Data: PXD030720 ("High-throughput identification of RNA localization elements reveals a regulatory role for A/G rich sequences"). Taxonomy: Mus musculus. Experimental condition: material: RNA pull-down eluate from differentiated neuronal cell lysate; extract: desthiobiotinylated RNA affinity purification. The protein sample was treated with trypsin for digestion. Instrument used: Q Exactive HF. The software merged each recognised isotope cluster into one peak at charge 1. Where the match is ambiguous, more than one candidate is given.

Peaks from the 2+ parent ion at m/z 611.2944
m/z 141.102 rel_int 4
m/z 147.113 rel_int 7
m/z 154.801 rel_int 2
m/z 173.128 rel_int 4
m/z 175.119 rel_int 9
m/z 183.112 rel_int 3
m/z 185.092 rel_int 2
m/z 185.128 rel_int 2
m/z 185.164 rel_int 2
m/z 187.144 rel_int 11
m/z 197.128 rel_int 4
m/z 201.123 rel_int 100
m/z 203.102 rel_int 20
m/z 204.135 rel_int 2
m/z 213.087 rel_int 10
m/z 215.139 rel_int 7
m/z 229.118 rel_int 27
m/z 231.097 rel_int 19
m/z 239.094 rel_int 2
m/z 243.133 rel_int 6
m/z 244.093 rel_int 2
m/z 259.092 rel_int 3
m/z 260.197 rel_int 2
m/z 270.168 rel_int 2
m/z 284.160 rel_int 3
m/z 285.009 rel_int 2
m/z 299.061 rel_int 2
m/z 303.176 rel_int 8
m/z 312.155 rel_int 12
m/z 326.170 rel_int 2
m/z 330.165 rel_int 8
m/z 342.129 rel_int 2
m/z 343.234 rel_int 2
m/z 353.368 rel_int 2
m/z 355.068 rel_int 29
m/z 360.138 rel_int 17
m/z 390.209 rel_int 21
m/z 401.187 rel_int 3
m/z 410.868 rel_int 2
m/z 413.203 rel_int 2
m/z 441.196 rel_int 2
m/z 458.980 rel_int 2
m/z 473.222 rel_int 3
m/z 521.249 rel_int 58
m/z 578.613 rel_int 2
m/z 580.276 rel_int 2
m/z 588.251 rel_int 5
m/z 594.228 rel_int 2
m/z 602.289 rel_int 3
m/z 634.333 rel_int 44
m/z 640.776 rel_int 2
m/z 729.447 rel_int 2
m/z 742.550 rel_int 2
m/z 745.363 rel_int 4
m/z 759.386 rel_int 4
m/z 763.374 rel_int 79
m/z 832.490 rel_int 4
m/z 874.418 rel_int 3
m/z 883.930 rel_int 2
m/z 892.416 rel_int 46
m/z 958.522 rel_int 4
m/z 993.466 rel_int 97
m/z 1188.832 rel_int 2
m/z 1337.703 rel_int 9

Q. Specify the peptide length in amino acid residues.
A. 11 residues long.

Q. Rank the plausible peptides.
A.
- DITEEIMSGAR	99%

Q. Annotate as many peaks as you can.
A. 201.123 is a2, 993.466 is y9, 763.374 is y7, 521.249 is y5, 892.416 is y8, 634.333 is y6, 229.118 is b2, 390.209 is y4, 203.102 is int(TE-CO), 231.097 is int(TE), 360.138 is int(TEE), 312.155 is b3-H2O, 187.144 is int(IT-CO), 213.087 is int(TE-H2O), 175.119 is y1, 303.176 is y3, 330.165 is b3, 215.139 is int(IT), 243.133 is int(EI), 588.251 is b5, 745.363 is y7-H2O, 197.128 is int(IT-H2O), 473.222 is int(ITEE), 602.289 is precursor-H2O^2, 259.092 is int(EE), 441.196 is b4-H2O, 342.129 is int(TEE-H2O)

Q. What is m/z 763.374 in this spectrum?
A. At m/z 763.374: y7, corresponding to the last 7 residues (EIMSGAR), charge 1+.

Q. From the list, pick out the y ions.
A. y1, y3, y4, y5, y6, y7, y8 and y9.